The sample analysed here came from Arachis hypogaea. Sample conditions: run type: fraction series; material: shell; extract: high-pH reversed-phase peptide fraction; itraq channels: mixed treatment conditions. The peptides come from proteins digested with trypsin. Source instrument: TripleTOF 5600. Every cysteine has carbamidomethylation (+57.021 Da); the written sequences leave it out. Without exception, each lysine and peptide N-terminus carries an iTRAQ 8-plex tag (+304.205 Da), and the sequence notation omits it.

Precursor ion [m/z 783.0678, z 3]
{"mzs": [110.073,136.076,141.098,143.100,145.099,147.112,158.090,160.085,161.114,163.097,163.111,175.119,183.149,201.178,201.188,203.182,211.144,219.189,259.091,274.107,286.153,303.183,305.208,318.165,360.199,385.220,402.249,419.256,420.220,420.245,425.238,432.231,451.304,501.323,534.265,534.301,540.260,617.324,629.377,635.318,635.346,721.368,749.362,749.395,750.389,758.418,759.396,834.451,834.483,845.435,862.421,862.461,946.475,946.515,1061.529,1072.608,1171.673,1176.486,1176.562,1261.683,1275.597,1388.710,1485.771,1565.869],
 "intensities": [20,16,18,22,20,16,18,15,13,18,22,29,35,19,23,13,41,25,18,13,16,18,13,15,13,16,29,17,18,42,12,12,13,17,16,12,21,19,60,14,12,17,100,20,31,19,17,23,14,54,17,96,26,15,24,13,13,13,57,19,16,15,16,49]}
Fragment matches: 158.09 y1-NH3; 175.12 y1; 183.15 internal-LP-CO; 211.14 internal-LP; 274.11 internal-SEG; 286.15 y2-NH3; 303.18 y2; 385.22 y3-NH3; 402.25 y3; 420.25 b1; 501.32 y4; 617.32 b3-H2O; 629.38 y6; 635.32 b3; 749.36 b4; 758.42 y7; 845.44 y8; 862.46 b5; 946.52 y9; 1061.53 y10; 1072.61 b7; 1171.67 b8; 1176.56 y11; 1275.60 y12; 1388.71 y13; 1485.77 y14
ID: DNTNLPLVDDTSEGAVVQR (confidence 99%)
Modified residues: only the fixed ones; Molecular formula: C91[13C]7H163N28[15N]O37; Mass error: -6.6 ppm